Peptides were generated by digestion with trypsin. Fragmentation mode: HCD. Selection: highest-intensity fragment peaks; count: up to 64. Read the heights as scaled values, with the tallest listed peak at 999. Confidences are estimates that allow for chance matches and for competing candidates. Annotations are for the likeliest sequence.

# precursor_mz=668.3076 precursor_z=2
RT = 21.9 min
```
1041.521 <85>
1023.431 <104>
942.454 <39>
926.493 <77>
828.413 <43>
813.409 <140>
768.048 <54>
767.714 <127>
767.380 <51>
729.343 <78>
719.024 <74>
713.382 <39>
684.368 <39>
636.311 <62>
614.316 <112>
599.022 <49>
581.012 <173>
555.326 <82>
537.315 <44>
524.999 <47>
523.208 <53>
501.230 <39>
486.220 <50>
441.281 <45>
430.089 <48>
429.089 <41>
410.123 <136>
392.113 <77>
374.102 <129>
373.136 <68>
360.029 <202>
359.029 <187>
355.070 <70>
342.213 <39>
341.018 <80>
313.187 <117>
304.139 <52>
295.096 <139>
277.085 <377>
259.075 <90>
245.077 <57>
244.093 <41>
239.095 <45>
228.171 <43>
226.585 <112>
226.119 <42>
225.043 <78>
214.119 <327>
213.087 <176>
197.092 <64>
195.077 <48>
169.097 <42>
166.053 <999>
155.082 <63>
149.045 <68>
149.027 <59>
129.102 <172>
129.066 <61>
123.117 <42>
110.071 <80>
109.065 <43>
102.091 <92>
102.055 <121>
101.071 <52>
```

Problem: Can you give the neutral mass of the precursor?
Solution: Taking the proton mass 1.00728 off the m/z and then multiplying by 2 gives 1334.601 Da.

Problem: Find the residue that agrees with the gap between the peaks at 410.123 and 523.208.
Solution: The match is leucine or isoleucine (L/I): gap 113.085, residue mass 113.084.

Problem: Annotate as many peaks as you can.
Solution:
166.053 → y1 +M(ox)
295.096 → y2 +E
410.123 → y3 +D
523.208 → y4 +I
1023.431 → y8
214.119 → b2 +VN
313.187 → b3 +V
441.281 → b4 +K
555.326 → b5 +N
684.368 → b6 +E
813.409 → b7 +E
926.493 → b8 +I
1041.521 → b9 +D
277.085 → y2-H2O
392.113 → y3-H2O
197.092 → b2-NH3
537.315 → b5-H2O
636.311 → p-CH4SO 2+
228.171 → internal-VK
244.093 → internal-NE
245.077 → internal-DE
342.213 → internal-NVK
373.136 → internal-NEE
486.220 → internal-NEEI
501.230 → internal-KNEE
102.055 → immonium E

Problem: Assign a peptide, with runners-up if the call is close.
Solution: VNVKNEEIDEM(ox), probability 0.99

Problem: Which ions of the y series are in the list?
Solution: y1, y2, y3, y4 and y8.

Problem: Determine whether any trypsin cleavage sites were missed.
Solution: Count: 1. Location: after K4.